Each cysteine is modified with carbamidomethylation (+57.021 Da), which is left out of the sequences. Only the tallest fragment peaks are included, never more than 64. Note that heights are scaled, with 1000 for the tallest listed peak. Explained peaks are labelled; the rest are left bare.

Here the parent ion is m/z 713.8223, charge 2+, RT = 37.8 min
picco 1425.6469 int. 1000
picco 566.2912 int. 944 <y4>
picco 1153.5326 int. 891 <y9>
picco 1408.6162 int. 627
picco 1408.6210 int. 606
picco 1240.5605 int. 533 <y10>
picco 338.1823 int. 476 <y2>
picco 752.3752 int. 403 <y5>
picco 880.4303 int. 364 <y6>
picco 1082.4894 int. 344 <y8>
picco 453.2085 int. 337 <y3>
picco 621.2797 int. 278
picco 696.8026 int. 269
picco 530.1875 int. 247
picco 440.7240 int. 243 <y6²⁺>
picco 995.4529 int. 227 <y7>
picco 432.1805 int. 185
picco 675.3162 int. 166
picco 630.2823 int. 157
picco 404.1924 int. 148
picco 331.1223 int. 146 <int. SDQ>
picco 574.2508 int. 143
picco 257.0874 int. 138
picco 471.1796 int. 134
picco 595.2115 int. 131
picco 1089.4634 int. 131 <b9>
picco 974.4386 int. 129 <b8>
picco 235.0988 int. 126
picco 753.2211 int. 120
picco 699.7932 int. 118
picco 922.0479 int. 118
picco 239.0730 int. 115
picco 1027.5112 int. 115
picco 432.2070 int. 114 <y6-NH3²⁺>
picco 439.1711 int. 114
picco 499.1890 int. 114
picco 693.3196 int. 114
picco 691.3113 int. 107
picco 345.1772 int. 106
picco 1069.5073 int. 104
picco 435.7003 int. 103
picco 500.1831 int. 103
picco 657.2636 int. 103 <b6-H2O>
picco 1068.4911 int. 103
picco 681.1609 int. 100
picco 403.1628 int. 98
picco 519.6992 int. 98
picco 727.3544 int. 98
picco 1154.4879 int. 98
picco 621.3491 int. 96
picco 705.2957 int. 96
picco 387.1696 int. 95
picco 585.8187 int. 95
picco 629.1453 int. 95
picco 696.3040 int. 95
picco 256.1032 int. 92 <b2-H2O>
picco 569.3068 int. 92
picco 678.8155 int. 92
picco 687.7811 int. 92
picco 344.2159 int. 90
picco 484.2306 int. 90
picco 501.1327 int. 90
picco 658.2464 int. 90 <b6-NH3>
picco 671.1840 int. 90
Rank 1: WSASDQWIDYR (secure, 99%)
Modifications: none
Chemical formula: C65H87N17O20
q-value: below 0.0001
Source protein: TonB dependent receptor (CCNA_03615, A0A0H3CDK2)
Species: Caulobacter vibrioides
Neutral mass: 1425.630 Da

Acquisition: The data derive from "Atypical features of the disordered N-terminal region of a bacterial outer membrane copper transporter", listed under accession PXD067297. In terms of species, the sample is from Caulobacter vibrioides NA1000. Experimental condition: strain: NA1000; medium: PYE. The sample was digested using trypsin. Recorded on timsTOF Pro.